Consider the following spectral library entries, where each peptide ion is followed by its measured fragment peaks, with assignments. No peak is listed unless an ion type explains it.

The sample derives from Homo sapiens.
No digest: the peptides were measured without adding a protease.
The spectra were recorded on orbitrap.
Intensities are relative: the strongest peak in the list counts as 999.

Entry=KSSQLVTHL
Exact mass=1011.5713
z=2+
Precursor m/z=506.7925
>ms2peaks
• 884.483/136 "y8"
• 881.483/33 "b8"
• 866.472/66 "y8-H2O"
• 797.453/125 "y7"
• 779.441/28 "y7-H2O"
• 744.427/123 "b7"
• 726.414/84 "b7-H2O"
• 693.393/58 "y6-NH3"
• 692.410/42 "y6-H2O"
• 643.379/90 "b6"
• 626.346/45 "b6-NH3"
• 582.362/45 "y5"
• 544.310/61 "b5"
• 527.282/38 "b5-NH3"
• 516.315/39 "a5"
• 469.277/107 "y4"
• 451.267/43 "y4-H2O"
• 441.249/31 "b8 2+"
• 416.214/110 "SSQL internal"
• 414.199/57 "b4-NH3"
• 370.208/258 "y3"
• 352.198/43 "y3-H2O"
• 341.219/28 "QLV internal"
• 338.182/35 "VTH internal"
• 329.182/66 "SQL internal"
• 303.130/87 "SSQ internal"
• 285.120/51 "SSQ-H2O internal"
• 269.161/492 "y2"
• 251.150/69 "y2-H2O"
• 216.134/39 "b2"
• 199.108/52 "b2-NH3"
• 198.124/55 "b2-H2O"
• 132.102/46 "y1"
• 110.071/999 "imm H"
Match probability: 0.99